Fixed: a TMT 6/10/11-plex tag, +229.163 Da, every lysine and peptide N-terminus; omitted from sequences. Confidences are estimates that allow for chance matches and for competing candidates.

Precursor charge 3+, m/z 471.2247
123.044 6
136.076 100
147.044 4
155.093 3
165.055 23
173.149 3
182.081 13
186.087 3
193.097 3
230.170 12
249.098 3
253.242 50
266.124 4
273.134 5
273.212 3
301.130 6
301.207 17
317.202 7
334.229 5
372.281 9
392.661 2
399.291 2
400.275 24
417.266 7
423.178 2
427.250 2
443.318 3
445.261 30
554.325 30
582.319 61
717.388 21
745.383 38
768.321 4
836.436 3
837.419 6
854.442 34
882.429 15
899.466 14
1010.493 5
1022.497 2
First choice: SQHYHQGYY
Posterior probability: 0.99
Mods: only the fixed ones
Calculated mass: 1410.6520 Da
Mass error: +0.2 ppm
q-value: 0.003
From protein: Heterogeneous nuclear ribonucleoprotein U (HNRNPU, Q00839)
Location: 817-825
Species: Homo sapiens
Measured neutral mass: 1410.652 Da
Annotation: 136.076: imm Y | 182.081: y(1) | 186.087: internal-QG | 230.170: tag ion | 266.124: internal-QH | 273.134: internal-HY-CO | 301.130: internal-HY | 317.202: b(1) | 417.266: a(2) | 427.250: b(2)-H2O | 445.261: b(2) | 554.325: a(3) | 582.319: b(3) | 717.388: a(4) | 745.383: b(4) | 1010.493: b(6)

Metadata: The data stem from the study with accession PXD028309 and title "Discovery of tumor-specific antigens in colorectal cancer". Material from Homo sapiens was analysed. The study searches for MHC class I-presented tumor-specific antigens in colorectal cancer using a proteogenomic approach with personalized RNA-seq databases. Immunopeptidomes were profiled from colorectal cancer cell lines (four TMT-multiplexed technical replicates per line) and from patient tumors with matched normal adjacent tissue multiplexed in one run per patient. Experimental condition: material: colon tissue (tumor and matched normal adjacent tissue); clinical group: colorectal cancer patient; extract: MHC class I immunoprecipitation (W6/32); tmt channels: normal adjacent tissue (126) and tumor (127N). Protease used: trypsin. The data come from Orbitrap Exploris 480.